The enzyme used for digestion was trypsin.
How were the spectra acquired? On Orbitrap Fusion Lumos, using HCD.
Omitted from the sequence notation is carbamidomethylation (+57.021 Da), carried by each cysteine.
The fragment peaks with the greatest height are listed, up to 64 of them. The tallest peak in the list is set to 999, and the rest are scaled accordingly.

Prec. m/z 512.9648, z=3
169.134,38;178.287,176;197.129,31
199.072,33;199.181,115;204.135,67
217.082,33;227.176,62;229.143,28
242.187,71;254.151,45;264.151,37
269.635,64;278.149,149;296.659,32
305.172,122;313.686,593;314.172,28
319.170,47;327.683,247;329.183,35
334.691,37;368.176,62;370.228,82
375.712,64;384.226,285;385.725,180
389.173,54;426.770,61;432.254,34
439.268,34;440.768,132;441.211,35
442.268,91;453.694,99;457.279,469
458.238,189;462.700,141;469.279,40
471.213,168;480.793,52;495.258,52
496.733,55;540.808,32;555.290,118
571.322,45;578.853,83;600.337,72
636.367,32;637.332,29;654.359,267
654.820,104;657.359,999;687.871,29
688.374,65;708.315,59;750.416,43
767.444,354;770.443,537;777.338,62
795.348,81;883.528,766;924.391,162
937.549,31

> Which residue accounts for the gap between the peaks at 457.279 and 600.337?
The match is glutamate (E) with methylation: gap 143.058, residue mass 143.058.

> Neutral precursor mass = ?
1535.873 Da, where the mass equals 3 times (m/z − 1.00728).

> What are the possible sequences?
1. TKNNPVLIGE(me)PGVGK - 90%

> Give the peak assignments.
mz,ion
169.134,int(PV-CO)
197.129,int(PV)
199.181,int(LI-CO)
204.135,y2+
227.176,int(LI)
229.143,y5++
254.151,int(PGV)
269.635,b5-NH3++
278.149,b5++
314.172,int(IGE(me))
319.170,b6-NH3++
327.683,b6++
329.183,y7++
375.712,b7-NH3++
384.226,b7++
385.725,y8++
432.254,b8-NH3++
440.768,b8++
441.211,b4-NH3+
442.268,y9++
457.279,y5+
458.238,b4+
469.279,b9++
540.808,b10++
555.290,b5+
600.337,y6+
637.332,b6-NH3+
654.359,b6+
657.359,y7+
750.416,b7-NH3+
767.444,b7+
770.443,y8+
883.528,y9+
937.549,b9+

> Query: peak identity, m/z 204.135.
Ion: y2+. m/z: 204.135. Corresponds to the last 2 residues (GK), charge 1+.

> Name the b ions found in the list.
b4, b5, b6, b7, b8, b9 and b10.